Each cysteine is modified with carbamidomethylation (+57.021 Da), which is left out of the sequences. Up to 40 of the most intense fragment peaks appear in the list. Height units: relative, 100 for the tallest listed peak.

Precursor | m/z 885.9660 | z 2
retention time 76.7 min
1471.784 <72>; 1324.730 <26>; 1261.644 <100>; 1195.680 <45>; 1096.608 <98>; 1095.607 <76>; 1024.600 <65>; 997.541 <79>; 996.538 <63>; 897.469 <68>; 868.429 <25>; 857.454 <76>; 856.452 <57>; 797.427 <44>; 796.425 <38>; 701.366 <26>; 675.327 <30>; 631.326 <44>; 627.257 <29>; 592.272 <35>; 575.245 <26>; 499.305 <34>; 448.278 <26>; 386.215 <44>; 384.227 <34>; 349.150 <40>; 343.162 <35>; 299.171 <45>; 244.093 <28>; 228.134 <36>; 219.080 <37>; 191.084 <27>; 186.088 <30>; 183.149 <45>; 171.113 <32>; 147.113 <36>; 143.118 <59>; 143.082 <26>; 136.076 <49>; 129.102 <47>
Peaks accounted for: none
Candidate: none found
Neutral mass: 1769.917 Da

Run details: Taxonomy: Segatella baroniae B14. Sample conditions: strain: B14; material: cells; medium: M2-B. The sample was digested using trypsin. Mass spectrometer Q Exactive HF, fragmentation HCD.